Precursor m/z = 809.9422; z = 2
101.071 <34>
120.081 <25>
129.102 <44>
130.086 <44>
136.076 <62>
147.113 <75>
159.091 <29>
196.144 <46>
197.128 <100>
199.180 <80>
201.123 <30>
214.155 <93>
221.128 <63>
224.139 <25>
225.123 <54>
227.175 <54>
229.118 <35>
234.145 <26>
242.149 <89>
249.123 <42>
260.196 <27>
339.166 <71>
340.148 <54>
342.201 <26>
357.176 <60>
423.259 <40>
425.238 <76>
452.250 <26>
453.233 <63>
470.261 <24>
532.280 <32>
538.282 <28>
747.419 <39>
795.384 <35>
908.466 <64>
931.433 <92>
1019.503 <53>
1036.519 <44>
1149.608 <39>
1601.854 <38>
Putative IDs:
- QLDLLQLQEDYIK: 90%
Mods: none
Formula: C73H119N17O24
Error: +5.2 ppm
Matched intensity: 69%
Protein match: 26S proteasome regulatory subunit 6B homolog (DASC09_022600, A0AAV5QKA2)
Location: 52-64
Order taken from the database: Q1-L2, Q8-E9
What each peak is:
101.071 → a1
129.102 → y1-H2O
130.086 → y1-NH3
136.076 → imm(Y)
147.113 → y1
199.180 → LL-CO internal
201.123 → LD-CO internal
214.155 → a2
224.139 → b2-H2O
225.123 → b2-NH3
227.175 → LL internal
229.118 → LD internal
242.149 → b2
260.196 → y2
339.166 → b3-H2O
340.148 → b3-NH3
342.201 → LDL internal
357.176 → b3
423.259 → y3
452.250 → b4-H2O
453.233 → b4-NH3
470.261 → b4
538.282 → y4
795.384 → y6
908.466 → y7
1019.503 → y8-NH3
1036.519 → y8
1149.608 → y9

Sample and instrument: Protease: trypsin. MS used: Q Exactive. Fragment m/z values are singly charged equivalents where a charge could be assigned, and as recorded otherwise.